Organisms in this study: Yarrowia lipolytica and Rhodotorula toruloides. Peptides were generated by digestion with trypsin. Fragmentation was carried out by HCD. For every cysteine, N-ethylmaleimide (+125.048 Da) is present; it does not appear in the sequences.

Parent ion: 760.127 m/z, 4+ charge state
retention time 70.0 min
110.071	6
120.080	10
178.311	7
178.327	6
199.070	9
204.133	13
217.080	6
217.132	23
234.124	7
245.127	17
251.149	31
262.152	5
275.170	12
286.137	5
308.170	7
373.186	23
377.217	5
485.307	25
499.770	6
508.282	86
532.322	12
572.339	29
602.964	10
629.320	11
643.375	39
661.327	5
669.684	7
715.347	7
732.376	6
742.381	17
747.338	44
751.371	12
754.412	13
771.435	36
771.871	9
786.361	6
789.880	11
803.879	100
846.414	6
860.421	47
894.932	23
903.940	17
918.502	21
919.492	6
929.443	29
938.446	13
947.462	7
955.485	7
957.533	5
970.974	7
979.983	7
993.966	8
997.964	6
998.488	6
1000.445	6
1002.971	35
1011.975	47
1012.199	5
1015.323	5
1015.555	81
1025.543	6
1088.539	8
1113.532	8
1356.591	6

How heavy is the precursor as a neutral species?
Take the m/z, subtract 1.00728, multiply what remains by 4, and you get 3036.479 Da.

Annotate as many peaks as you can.
y2 +GK = 204.133 | y3 +A = 275.170 | y5 +PL = 485.307 | y6 +S = 572.339 | y7 +A = 643.375 | y8 +Q = 771.435 | y9 +F = 918.502 | y10 +P = 1015.555 | b2 +LH = 251.149 | b3 +G = 308.170 | b5 +LS = 508.282 | b9 = 1000.445 | b10 +L = 1113.532 | b14++ = 747.338 | b15++ +L = 803.879 | b16++ +L = 860.421 | b17++ +S = 903.940 | b17+++ = 602.964 | b18++ +S = 947.462 | b19++ +E = 1011.975 | y8-NH3 = 754.412 | y8-H2O++ = 377.217 | y10-NH3++ = 499.770 | b17-H2O++ = 894.932 | b18-H2O++ = 938.446 | b19-H2O++ = 1002.971 | int(SE-H2O) = 199.070 | int(SE) = 217.080 | int(PF-CO) = 217.132 | int(PF) = 245.127 | int(PFQ) = 373.186 | Imm-H = 110.071 | Imm-F = 120.080

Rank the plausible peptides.
LHGLSDM(ox)ETLHGGELLSSEPFQASPLAGK
Reliability: firm

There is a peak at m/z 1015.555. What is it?
m/z: 1015.555 | Ion: y10 | Description: the last 10 residues (PFQASPLAGK), charge 1+

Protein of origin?
DASH complex subunit ASK1 (FGENESH: predicted gene_1.450, A0A0K3C4M6, Rhodotorula toruloides), residues 660 to 688; the same sequence is also encoded elsewhere (other genes: 2).

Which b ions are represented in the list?
b2, b3, b5, b9, b10, b14, b15, b16, b17, b18 and b19.

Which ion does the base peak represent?
Peak at m/z 803.879, assigned b15++: the first 15 residues (LHGLSDMETLHGGEL), charge 2+.